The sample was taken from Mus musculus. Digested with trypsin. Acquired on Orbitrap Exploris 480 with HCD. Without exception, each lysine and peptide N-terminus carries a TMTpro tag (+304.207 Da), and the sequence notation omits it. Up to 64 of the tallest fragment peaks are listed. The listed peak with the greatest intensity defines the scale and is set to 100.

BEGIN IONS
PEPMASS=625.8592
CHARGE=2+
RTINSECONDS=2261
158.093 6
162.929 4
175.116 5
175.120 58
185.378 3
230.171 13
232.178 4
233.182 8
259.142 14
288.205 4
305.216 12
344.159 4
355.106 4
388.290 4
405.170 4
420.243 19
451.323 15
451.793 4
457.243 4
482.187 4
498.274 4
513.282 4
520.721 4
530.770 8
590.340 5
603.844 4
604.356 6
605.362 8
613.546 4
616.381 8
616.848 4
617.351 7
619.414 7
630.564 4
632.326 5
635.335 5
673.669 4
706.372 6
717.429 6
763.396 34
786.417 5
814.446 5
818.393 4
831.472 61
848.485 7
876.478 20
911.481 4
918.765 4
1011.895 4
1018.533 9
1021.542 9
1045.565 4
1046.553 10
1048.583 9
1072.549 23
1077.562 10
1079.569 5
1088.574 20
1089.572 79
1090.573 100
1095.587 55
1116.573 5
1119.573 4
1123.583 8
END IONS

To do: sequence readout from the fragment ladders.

The precursor ion at m/z 625.8592 carries charge 2+, so its neutral mass is 1249.704 Da.

The y ladder begins at 19.018 (water plus a proton) and is read from the C-terminus:
y1 175.120: +156.102 = R
y? 616.381: +441.261 = a gap, left open
y? 717.429: +101.048 = T
y? 831.472: +114.043 = N
Step from the last y ion to MH+: 419.24 = D with the terminal +304.21

Here is the b series, read from the N-terminus and starting from a proton (1.007):
b1 420.243: +419.236 = D with the terminal +304.21
b3 635.335: +215.092 = a gap consistent with N + T, or Q + S
b4 706.372: +71.037 = A
b5 763.396: +57.024 = G
b6 876.478: +113.082 = L/I
Spacing between the final b ion and MH+ minus water: 356.22 = a gap, left open

Joining the ladders at b 876.478 and y 175.120: 200.12 = a gap consistent with L/I + S, or T + V

That gives DNTAGL[200.12]R; these steps do not settle the rest. Read L as L or I.

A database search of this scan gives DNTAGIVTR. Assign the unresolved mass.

Gap 200.12 -> VT (200.116)
Calculated mass 1249.695 Da; observed 1249.704 Da.

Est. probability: 0.99
Assigned peaks:
* 158.09 = y1-NH3
* 175.12 = y1
* 259.14 = y2-NH3
* 305.22 = whole tag
* 344.16 = int. NTAG
* 420.24 = b1
* 616.38 = y6
* 616.85 = prec-H2O^2
* 617.35 = prec-NH3^2
* 635.34 = b3
* 706.37 = b4
* 717.43 = y7
* 763.40 = b5
* 814.45 = y8-NH3
* 831.47 = y8
* 848.49 = a6
* 876.48 = b6